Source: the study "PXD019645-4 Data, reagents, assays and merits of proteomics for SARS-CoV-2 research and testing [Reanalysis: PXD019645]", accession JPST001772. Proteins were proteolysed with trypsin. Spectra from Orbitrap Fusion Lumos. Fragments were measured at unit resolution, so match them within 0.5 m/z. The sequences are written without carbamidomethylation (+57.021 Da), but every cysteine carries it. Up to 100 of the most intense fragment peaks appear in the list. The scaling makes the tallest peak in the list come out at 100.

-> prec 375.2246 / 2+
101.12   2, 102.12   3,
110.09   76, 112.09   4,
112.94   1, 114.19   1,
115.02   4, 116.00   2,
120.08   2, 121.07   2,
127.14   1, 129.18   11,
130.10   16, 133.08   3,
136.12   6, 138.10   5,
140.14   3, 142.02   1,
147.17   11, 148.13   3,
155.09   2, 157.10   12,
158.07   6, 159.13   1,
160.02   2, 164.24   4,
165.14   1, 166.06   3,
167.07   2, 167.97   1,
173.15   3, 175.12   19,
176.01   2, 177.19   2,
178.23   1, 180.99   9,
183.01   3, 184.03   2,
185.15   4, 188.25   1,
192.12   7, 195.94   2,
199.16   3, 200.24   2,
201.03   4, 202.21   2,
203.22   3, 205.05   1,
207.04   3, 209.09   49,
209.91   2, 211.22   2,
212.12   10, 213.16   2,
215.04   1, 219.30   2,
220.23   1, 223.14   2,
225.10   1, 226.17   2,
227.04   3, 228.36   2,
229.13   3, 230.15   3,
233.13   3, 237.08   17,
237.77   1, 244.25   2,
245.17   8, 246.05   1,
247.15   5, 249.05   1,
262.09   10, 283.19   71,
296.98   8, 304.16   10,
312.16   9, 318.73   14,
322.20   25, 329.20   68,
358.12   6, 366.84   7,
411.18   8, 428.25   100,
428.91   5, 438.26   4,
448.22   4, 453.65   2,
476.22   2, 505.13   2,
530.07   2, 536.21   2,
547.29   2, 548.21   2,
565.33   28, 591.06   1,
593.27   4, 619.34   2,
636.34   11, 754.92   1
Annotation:
Imm-H: 110.09
a2 or y1-H2O: 157.10
y1: 175.12
b2: 185.15
y5^2: 283.19
b3-H2O: 304.16
y3-NH3: 312.16
y6^2: 318.73
b3: 322.20
y3: 329.20
y4-NH3: 411.18
y4: 428.25
y5: 565.33
y6: 636.34
Top candidate: LAHVGPR
Match probability: 99%
Mods: none; Chemical formula: C33H56N12O8; Calculated mass: 748.4344 Da; Matched intensity: 57%; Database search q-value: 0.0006; Order taken from the database: G5-P6